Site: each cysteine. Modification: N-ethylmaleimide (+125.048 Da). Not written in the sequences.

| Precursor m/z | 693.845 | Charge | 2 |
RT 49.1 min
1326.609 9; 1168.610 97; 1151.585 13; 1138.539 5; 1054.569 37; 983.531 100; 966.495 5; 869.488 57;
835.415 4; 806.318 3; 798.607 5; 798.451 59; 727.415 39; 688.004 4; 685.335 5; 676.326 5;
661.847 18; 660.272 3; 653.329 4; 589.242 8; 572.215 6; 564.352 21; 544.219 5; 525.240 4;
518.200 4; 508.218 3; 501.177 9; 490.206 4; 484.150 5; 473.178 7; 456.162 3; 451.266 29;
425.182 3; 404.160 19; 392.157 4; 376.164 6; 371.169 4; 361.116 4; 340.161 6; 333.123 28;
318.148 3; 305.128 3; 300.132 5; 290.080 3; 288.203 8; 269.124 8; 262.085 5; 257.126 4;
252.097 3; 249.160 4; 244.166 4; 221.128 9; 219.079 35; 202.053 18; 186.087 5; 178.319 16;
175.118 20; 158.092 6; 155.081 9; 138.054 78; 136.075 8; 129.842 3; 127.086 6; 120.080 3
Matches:
1. AM(ox)NANAAYIYIR (0.99)
Formula: C61H95N17O18S
Backbone bonds with an ion: 10 of 11
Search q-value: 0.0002
Observed mass: 1385.675 Da
Peak labels:
136.08: imm. Y
155.08: b2-64
158.09: y1-17
175.12: y1
186.09: int(NA)
219.08: b2
257.13: int(ANA)
262.09: int(M(ox)N)
269.12: b3-64
288.20: y2
300.13: int(NAN)
305.13: a3
333.12: b3
340.16: b4-64
371.17: int(NANA)
376.16: a4
404.16: b4
451.27: y3
490.21: a5
501.18: b5-17
518.20: b5
525.24: b6-64
564.35: y4
572.22: b6-17
589.24: b6
660.27: b7
661.85: prec-64^2
685.34: prec-17^2
727.42: y5
798.45: y6
806.32: b8-17
869.49: y7
966.50: y8-17
983.53: y8
1054.57: y9
1151.59: y10-17
1168.61: y10

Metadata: The study covers Yarrowia lipolytica and Rhodotorula toruloides. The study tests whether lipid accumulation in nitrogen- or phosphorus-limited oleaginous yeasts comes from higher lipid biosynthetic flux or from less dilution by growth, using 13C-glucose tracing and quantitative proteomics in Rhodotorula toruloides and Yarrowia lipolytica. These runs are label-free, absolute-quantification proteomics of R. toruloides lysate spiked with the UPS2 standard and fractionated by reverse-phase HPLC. The sample: strain: IFO0880; material: cells; method: label-free data-dependent acquisition, Orbitrap Fusion Lumos. Enzyme used for proteolysis: trypsin. Fragmentation type: HCD.